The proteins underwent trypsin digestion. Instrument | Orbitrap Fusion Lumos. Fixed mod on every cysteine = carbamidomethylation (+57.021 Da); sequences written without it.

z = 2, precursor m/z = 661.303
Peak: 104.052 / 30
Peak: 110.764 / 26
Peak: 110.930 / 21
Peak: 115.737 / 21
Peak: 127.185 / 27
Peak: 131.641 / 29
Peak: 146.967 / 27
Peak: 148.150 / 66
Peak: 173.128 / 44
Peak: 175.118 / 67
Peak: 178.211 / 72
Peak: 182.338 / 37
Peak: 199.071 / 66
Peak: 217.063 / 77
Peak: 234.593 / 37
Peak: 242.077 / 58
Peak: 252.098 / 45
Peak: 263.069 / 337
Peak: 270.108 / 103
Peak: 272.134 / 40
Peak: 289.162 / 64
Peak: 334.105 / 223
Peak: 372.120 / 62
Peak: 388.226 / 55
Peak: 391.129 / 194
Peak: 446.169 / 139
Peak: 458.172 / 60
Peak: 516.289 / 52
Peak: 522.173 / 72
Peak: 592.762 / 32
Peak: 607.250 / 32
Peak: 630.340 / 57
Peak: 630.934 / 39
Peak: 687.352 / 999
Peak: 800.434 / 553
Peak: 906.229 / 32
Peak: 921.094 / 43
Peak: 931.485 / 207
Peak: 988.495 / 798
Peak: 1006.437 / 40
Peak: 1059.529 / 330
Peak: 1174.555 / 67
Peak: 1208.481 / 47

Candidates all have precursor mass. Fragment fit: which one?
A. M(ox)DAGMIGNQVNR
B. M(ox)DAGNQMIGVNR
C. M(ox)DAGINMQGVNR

M(ox)DAGMIGNQVNR, labeled A.

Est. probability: 99%
Identified fragments: y1 +R = 175.118, y2 +N = 289.162, y3 +V = 388.226, y4 +Q = 516.289, y5 +N = 630.340, y6 +G = 687.352, y7 +I = 800.434, y8 +M = 931.485, y9 +G = 988.495, y10 +A = 1059.529, y11 +D = 1174.555, b2 +M(ox)D = 263.069, b3 +A = 334.105, b4 +G = 391.129, b5 +M = 522.173, y2-NH3 = 272.134, b2-CH4SO = 199.071, b3-CH4SO = 270.108, b5-CH4SO = 458.172, immonium M = 104.052